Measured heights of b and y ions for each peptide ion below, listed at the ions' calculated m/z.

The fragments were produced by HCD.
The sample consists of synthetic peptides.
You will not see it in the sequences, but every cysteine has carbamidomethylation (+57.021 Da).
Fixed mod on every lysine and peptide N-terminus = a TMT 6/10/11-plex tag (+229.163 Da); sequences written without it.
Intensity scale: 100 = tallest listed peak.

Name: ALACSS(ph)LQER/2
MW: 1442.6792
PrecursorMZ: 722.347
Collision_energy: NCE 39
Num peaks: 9
175.119 100 y1
301.207 91 b1
304.162 17 y2
414.291 61 b2
432.220 7 y3
485.328 56 b3
545.304 18 y4
645.359 48 b4
732.391 12 b5

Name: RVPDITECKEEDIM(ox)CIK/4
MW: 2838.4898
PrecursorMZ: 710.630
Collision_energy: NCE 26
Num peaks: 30
243.174 1 b2++
325.199 4 y3++
349.213 60 b4++
376.276 29 y1
398.717 10 y4++
405.755 4 b5++
456.279 4 b6++
489.360 15 y2
519.966 2 b9+++
520.801 10 b7++
562.980 9 b10+++
605.994 14 b11+++
644.336 100 b12+++
649.390 26 y3
682.031 29 b13+++
731.043 38 b14+++
784.386 19 b15+++
796.426 10 y4
820.444 4 y9++
822.081 14 b16+++
900.459 7 y10++
908.487 5 b11++
909.510 20 y5
964.980 2 y11++
966.001 16 b12++
1015.504 5 y12++
1022.543 15 b13++
1024.537 3 y6
1072.046 30 y13++
1176.076 2 b15++

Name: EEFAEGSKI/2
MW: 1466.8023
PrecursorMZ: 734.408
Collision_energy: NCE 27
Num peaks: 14
359.213 42 b1
488.255 61 b2
489.360 15 y2
576.392 6 y3
633.413 59 y4
635.324 27 b3
668.861 100 b8++
706.361 30 b4
762.456 28 y5
833.493 25 y6
835.404 54 b5
892.425 9 b6
980.561 31 y7
1109.604 26 y8

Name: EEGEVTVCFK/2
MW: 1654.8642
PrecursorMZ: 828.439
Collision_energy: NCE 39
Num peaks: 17
359.213 60 b1
376.276 100 y1
488.255 38 b2
523.344 32 y2
545.277 23 b3
674.319 92 b4
683.375 66 y3
773.388 41 b5
782.443 25 y4
874.436 43 b6
883.491 29 y5
973.504 24 b7
982.559 11 y6
1133.535 10 b8
1168.623 10 y8
1280.603 5 b9
1297.666 9 y9

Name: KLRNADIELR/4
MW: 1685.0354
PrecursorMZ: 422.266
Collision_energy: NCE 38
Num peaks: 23
175.119 45 y1
286.209 10 b3+++
288.203 71 y2
294.218 9 b1++
324.224 5 b4+++
347.903 2 b5+++
350.760 10 b2++
386.245 100 b6+++
417.246 27 y3
423.940 7 b7+++
428.810 3 b3++
466.954 16 b8+++
485.832 1 b4++
504.648 6 b9+++
521.350 2 b5++
530.330 35 y4
550.315 2 y9++
578.864 28 b6++
635.406 3 b7++
645.357 9 y5
699.927 4 b8++
716.394 4 y6
830.437 3 y7

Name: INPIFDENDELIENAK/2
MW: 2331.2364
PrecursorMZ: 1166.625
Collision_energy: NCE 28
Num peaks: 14
343.254 62 b1
376.276 38 y1
447.313 25 y2
457.297 100 b2
561.356 38 y3
667.434 38 b4
690.398 38 y4
803.482 12 y5
814.502 25 b5
916.567 12 y6
929.529 50 b6
1045.609 25 y7
1287.642 12 b9
1403.722 12 y10

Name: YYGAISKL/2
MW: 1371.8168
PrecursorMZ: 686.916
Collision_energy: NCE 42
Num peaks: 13
393.234 100 b1
489.360 35 y2
556.297 37 b2
576.392 67 y3
613.318 48 b3
621.368 8 b7++
684.355 98 b4
689.476 25 y4
760.513 16 y5
797.440 41 b5
817.534 37 y6
884.472 16 b6
980.598 37 y7

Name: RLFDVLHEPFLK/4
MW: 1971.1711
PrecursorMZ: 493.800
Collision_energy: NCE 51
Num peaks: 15
193.639 3 b1++
250.181 1 b2++
323.716 3 b3++
376.276 26 y1
381.229 100 b4++
386.271 5 b1
430.763 12 b5++
487.305 5 b6++
489.360 18 y2
636.428 7 y3
646.424 2 b3
733.481 2 y4
761.451 27 b4
860.519 6 b5
973.603 2 b6

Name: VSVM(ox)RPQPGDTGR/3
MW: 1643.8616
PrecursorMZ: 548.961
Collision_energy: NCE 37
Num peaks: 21
175.119 20 y1
232.140 3 y2
301.648 6 y6++
329.239 14 b1
333.188 100 y3
409.741 7 b5++
414.204 3 y8++
416.271 10 b2
448.215 2 y4
492.254 6 y9++
505.237 9 y5
515.339 17 b3
522.297 8 b7++
602.289 39 y6
656.848 23 b10++
658.822 2 y12++
662.374 2 b4
707.372 2 b11++
730.348 2 y7
735.882 3 b12++
827.401 33 y8